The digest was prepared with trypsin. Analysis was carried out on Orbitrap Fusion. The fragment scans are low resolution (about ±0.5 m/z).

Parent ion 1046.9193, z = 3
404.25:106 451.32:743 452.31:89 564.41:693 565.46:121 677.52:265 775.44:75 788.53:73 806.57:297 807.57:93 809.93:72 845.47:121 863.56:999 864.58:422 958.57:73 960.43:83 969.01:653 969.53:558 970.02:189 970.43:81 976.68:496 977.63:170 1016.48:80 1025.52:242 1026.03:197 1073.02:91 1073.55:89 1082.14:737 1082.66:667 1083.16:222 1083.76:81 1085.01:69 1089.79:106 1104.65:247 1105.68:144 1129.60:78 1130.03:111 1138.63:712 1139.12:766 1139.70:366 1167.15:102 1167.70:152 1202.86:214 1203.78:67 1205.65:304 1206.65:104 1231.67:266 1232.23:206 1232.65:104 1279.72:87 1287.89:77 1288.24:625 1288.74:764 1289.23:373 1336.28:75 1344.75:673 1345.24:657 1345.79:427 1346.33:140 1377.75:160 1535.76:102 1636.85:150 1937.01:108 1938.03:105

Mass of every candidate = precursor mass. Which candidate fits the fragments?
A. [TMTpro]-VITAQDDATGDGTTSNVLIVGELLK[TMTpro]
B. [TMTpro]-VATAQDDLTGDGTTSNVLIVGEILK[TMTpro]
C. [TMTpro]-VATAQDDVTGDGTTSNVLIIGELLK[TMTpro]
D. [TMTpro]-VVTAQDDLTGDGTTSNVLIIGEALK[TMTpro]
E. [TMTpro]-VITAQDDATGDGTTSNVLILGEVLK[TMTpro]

C fits best.

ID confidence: 99%
Fragment ions: {"451.32": "y1", "564.41": "y2", "677.52": "y3", "806.57": "y4", "863.56": "y5", "976.68": "y6", "1089.79": "y7", "1202.86": "y8", "404.25": "b1", "775.44": "b5", "1104.65": "b8", "1205.65": "b9", "1377.75": "b11", "1535.76": "b13", "1636.85": "b14", "1937.01": "b17", "969.01": "b17++", "1025.52": "b18++", "1082.14": "b19++", "1138.63": "b20++", "1167.15": "b21++", "1231.67": "b22++", "1288.24": "b23++", "1344.75": "b24++", "788.53": "y4-H2O", "845.47": "y5-H2O", "809.93": "b14-H2O++", "1016.48": "b18-H2O++", "1073.02": "b19-H2O++", "1129.60": "b20-H2O++", "452.31": "y1 isotope", "565.46": "y2 isotope", "807.57": "y4 isotope", "864.58": "y5 isotope", "977.63": "y6 isotope", "1105.68": "b8 isotope", "1203.78": "y8 isotope", "1206.65": "b9 isotope", "1938.03": "b17 isotope"}